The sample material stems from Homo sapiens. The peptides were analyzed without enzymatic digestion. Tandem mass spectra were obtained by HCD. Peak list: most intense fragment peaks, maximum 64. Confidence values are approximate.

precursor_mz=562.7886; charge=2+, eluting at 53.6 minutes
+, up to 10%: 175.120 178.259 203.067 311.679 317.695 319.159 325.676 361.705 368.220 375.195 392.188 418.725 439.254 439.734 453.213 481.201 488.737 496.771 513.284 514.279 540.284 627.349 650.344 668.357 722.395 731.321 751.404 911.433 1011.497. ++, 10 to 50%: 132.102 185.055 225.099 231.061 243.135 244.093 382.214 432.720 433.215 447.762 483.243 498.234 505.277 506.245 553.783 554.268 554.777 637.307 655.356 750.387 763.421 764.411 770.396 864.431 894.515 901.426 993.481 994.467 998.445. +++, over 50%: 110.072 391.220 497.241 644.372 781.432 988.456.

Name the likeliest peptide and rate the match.
DDLHRINEL (0.99)

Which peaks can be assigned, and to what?
110.072 [immonium H], 132.102 [y1], 203.067 [a2], 231.061 [b2], 243.135 [y2-H2O], 244.093 [internal NE], 319.159 [b5++], 382.214 [y6-H2O++], 391.220 [y6++], 432.720 [b7++], 447.762 [y7++], 453.213 [a4], 481.201 [b4], 497.241 [b8++], 505.277 [y8++], 553.783 [p-H2O++], 627.349 [y5-NH3], 637.307 [b5], 644.372 [y5], 722.395 [a6], 750.387 [b6], 763.421 [y6-H2O], 764.411 [y6-NH3], 781.432 [y6], 864.431 [b7], 894.515 [y7], 993.481 [b8]

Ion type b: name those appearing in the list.
b2, b4, b5, b6, b7 and b8.

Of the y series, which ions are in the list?
y1, y5, y6, y7 and y8.

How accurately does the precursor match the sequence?
A theoretical m/z of 562.7884 puts the error at +0.4 ppm.

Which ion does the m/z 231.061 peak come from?
What appears at m/z 231.061 is b2, namely the first 2 residues (DD), charge 1+.